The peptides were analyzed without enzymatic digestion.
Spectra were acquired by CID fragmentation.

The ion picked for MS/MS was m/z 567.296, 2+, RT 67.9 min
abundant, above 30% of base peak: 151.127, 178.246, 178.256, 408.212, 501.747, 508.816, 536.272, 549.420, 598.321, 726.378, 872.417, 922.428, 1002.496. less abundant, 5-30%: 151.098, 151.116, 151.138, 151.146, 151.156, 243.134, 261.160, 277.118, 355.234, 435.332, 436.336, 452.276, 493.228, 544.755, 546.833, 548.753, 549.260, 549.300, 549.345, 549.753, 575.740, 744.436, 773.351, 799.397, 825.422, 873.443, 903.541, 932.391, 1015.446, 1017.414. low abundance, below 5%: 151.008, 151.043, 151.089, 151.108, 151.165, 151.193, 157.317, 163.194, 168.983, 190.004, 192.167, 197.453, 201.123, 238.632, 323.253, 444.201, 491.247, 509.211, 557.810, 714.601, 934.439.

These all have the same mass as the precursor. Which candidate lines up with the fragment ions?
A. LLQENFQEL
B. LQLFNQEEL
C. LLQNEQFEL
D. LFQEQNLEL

Result: C, LLQNEQFEL.

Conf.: 99%
Fragment matches: {"726.38": "b6", "408.21": "y3", "1002.50": "b8", "598.32": "b5", "536.27": "y4", "873.44": "b7", "355.23": "b3", "243.13": "y2-H2O"}